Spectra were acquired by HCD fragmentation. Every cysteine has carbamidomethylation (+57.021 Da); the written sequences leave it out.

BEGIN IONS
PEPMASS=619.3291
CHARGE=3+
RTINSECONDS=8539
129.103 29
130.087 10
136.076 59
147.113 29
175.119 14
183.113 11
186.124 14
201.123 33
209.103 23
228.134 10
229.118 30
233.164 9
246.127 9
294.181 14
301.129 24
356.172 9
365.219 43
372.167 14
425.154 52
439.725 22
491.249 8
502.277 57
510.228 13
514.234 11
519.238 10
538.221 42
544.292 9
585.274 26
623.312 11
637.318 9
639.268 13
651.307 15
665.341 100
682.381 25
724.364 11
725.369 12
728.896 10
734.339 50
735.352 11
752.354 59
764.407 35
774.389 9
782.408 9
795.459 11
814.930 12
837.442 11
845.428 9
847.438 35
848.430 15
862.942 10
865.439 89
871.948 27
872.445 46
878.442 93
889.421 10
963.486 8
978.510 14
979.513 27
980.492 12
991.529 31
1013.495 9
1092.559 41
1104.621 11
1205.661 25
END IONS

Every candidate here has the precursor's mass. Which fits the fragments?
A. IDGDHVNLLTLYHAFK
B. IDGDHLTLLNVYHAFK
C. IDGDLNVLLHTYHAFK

Answer: B

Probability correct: 99%
Fragment assignments: 129.10 [y1-18], 130.09 [y1-17], 136.08 [immonium Y], 147.11 [y1], 183.11 [y3^2], 201.12 [a2], 209.10 [internal HA], 228.13 [internal LN], 229.12 [b2], 294.18 [y2], 301.13 [internal YH], 356.17 [internal HAF], 365.22 [y3], 372.17 [internal YHA], 439.73 [y7^2], 502.28 [y4], 510.23 [a5], 538.22 [b5], 544.29 [y9-17^2], 623.31 [a6], 651.31 [b6], 665.34 [y5], 724.36 [a7], 734.34 [b7-18], 752.35 [b7], 764.41 [y6], 837.44 [a8], 847.44 [b8-18], 862.94 [y15-18^2], 865.44 [b8], 871.95 [y15^2], 872.45 [y15^2+i], 878.44 [y7], 978.51 [b9], 991.53 [y8], 1092.56 [b10], 1104.62 [y9], 1205.66 [y10]